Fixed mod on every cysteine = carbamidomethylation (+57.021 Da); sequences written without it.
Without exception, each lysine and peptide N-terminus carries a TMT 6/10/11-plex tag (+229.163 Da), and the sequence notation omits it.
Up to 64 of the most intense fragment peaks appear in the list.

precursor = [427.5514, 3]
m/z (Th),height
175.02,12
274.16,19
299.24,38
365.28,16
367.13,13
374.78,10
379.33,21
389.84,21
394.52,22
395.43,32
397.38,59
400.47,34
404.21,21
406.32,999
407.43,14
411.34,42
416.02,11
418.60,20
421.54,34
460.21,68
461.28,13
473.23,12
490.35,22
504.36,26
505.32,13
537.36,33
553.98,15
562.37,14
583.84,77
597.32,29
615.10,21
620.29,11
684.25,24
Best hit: SYGM[Oxidation]HWVR
How sure: favoured, 80%
Competing matches: something else, outside chance, 20%
Measured neutral mass: 1279.632 Da
What each peak is: 460.21 [y3], 411.34 [b5++], 299.24 [y4++], 537.36 [b3], 597.32 [y4], 504.36 [b6++], 684.25 [b4], 461.28 [y3 13C]

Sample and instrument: The sample under study is from Homo sapiens. Conditions of this sample: material: bronchoalveolar lavage fluid supernatant; mixed groups: active TB pretreatment and end of treatment in one TMT set; extract: albumin and IgG depleted, C18 StageTip fractionated peptides; fraction: fraction 5. Proteolysis: trypsin. Measured on Orbitrap Fusion Lumos (CID). Fragment masses are of low resolution, good to about 0.5 m/z.